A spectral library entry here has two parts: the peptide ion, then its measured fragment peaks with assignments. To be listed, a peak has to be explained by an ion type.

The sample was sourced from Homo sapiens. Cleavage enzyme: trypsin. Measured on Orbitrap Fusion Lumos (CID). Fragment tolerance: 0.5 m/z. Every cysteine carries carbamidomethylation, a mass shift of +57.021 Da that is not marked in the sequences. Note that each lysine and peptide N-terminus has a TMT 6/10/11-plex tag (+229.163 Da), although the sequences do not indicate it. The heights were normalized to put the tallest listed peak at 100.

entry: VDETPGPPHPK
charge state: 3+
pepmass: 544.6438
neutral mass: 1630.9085
# mass  RA  label
305.6  8.1  y3++
376.3  8.4  y1
402.8  32.0  y5++
414.8  3.5  b6++
431.3  5.7  y6++
444.3  12.7  b2
456.4  6.3  y2-NH3
463.3  5.5  b7++
473.4  100.0  y2
474.4  8.0  y2 iso1
479.8  28.4  y7++
511.8  14.3  b8++
530.2  29.6  y8++
538.6  14.2  precursor-H2O+++
573.3  16.9  b3
580.3  44.4  b9++
592.4  3.6  y3-H2O
594.9  6.2  y9++
610.3  7.6  y3
656.3  11.5  b4-H2O
674.4  26.9  b4
707.4  24.5  y4
828.4  42.9  b6
829.4  4.8  b6 iso1
END
Confidence in the match: very strong

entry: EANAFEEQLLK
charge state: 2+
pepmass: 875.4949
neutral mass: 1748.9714
# mass  RA  label
359.2  33.5  b1
376.2  76.6  y1
430.2  23.9  b2
489.3  43.7  y2
544.3  34.6  b3
602.5  33.5  y3
615.3  54.2  b4
730.5  46.1  y4
762.4  48.1  b5
842.4  18.7  y5-NH3
859.5  61.0  y5
866.7  100.0  precursor-H2O++
891.4  53.7  b6
988.5  50.8  y6
1020.4  63.2  b7
1135.7  71.0  y7
1148.5  58.8  b8
1206.7  37.6  y8
1261.6  76.4  b9
1320.7  34.2  y9
1374.6  80.8  b10
1391.7  63.2  y10
1392.6  19.4  y10 iso1
END
Confidence in the match: very strong